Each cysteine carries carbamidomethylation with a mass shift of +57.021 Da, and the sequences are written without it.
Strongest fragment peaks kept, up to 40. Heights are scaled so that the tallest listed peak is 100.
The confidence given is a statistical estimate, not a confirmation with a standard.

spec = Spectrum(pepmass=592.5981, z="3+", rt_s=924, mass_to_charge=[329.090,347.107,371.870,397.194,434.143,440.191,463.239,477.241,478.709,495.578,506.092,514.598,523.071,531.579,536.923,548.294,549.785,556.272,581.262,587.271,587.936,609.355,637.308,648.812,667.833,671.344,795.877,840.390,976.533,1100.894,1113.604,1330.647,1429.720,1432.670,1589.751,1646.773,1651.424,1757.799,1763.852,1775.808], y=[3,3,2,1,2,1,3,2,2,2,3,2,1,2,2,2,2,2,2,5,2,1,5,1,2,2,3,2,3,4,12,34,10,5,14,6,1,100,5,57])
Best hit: EGCVGCHSQSVRPFR
Assignment confidence: good
Measured neutral mass: 1774.772 Da
Order not fixed by the main ion series: S8-R15
Peak labels: b3-H2O = 329.090, b3 = 347.107, int HSQS = 440.191, y12+++ = 477.241, y9-H2O++ = 548.294, y10++ = 637.308, y8 = 976.533, y9 = 1113.604, y11 = 1330.647, y12 = 1429.720, y13 = 1589.751, y14 = 1646.773, precursor = 1775.808

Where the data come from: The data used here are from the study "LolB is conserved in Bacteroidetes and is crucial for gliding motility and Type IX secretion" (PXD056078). The sample derives from Flavobacterium johnsoniae. Proteins were subjected to digestion with trypsin. Instrument = timsTOF Pro.